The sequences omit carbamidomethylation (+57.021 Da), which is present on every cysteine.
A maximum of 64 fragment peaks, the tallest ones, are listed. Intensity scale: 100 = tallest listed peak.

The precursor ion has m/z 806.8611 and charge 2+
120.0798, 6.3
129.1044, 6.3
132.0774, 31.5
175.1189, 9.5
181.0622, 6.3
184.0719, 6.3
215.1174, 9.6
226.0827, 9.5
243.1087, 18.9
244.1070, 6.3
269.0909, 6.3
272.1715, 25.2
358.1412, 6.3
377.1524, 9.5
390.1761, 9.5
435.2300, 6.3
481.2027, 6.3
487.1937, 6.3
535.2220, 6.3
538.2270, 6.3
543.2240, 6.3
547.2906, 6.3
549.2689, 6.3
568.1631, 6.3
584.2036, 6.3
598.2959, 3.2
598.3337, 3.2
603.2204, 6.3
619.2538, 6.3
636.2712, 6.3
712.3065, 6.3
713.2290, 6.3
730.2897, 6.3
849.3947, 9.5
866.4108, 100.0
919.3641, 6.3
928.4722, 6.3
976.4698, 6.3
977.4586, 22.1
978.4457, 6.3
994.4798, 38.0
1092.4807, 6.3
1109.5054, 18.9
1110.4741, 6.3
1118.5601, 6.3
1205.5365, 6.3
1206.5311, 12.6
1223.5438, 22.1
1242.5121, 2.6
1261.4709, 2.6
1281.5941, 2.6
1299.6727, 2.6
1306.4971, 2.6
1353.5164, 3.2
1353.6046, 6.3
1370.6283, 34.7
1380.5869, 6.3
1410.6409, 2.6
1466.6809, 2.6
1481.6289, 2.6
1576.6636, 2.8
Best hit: NQFNDQPGNYYPR (very strong)
Mods: none
Theoretical neutral mass: 1611.7066 Da
Cleavages seen: 9 of 12
Protein's organism: Cicer arietinum
Measured neutral mass: 1611.708 Da
Labelled peaks:
120.08,imm(F)
175.12,y1
215.12,a2
226.08,b2-NH3
243.11,b2
272.17,y2
390.18,b3
435.23,y3
487.19,b4-NH3
538.23,internal-NYYP
598.30,y4
619.25,b5
730.29,b6-NH3
849.39,y7-NH3
866.41,y7
977.46,y8-NH3
994.48,y8
1092.48,y9-NH3
1109.51,y9
1205.54,y10-H2O
1206.53,y10-NH3
1223.54,y10
1353.60,y11-NH3
1370.63,y11
1481.63,y12-NH3

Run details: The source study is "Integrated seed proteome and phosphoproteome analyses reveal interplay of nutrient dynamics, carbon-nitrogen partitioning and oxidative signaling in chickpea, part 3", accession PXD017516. Source species: Cicer arietinum. The peptides result from digestion with trypsin. Spectra were acquired on TripleTOF 6600.